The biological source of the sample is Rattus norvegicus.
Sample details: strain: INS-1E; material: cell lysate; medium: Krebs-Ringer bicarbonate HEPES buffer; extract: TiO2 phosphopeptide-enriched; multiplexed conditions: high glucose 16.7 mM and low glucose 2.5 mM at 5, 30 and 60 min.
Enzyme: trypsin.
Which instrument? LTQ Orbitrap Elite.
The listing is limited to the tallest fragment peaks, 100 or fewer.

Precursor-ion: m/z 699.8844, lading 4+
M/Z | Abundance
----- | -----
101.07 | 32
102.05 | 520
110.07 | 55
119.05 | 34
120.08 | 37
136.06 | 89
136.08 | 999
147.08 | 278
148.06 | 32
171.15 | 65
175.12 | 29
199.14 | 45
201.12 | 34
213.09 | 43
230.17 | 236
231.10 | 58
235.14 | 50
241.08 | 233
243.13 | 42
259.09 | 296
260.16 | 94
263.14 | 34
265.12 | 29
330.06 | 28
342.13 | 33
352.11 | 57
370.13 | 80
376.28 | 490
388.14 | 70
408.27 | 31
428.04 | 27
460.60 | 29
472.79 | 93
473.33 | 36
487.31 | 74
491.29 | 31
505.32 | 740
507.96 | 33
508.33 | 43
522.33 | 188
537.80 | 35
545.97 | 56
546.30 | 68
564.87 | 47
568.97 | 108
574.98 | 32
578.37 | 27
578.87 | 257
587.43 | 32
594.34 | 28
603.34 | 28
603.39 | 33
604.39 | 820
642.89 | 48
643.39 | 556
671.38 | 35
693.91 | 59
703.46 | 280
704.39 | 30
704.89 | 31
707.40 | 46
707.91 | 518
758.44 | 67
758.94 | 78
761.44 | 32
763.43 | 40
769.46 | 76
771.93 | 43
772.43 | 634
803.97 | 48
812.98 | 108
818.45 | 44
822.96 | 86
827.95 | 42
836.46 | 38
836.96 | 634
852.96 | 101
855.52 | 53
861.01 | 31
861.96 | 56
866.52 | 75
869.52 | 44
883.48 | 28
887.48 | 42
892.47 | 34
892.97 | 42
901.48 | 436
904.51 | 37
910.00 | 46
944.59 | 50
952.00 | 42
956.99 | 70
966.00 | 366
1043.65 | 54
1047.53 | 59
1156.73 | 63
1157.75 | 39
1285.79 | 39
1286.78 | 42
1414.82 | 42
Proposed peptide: (+229.16)-K(+229.16)VEEVLEEEEEEYVVEK(+229.16) (0.99)
Theoretical neutral mass: 2795.4937 Da; Precursor error: +5.3 ppm; Matched intensity: 76%; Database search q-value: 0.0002; Precursor neutral mass: 2795.508 Da; Residues the ladder does not order: V2-E3
Interpreted peaks: 102.05 = Imm-E, 136.08 = Imm-Y, 171.15 = int(VV-CO), 199.14 = int(VV), 230.17 = tag ion, 231.10 = int(EE-CO), 235.14 = int(YV-CO), 241.08 = int(EE-H2O), 243.13 = int(LE), 259.09 = int(EE), 263.14 = int(YV), 370.13 = int(EEE-H2O), 376.28 = y1, 388.14 = int(EEE), 408.27 = b3^2+, 472.79 = b4^2+, 487.31 = y2-H2O, 505.32 = y2, 522.33 = b5^2+, 578.87 = b6^2+, 587.43 = b1, 604.39 = y3, 643.39 = b7^2+, 703.46 = y4, 707.91 = b8^2+, 763.43 = b9-H2O^2+, 772.43 = b9^2+, 827.95 = b10-H2O^2+, 836.96 = b10^2+, 866.52 = y5, 892.47 = b11-H2O^2+, 892.97 = b11-H2O^2+ isotope, 901.48 = b11^2+, 944.59 = b4, 956.99 = b12-H2O^2+, 966.00 = b12^2+, 1043.65 = b5, 1047.53 = b13^2+, 1156.73 = b6, 1285.79 = b7, 1414.82 = b8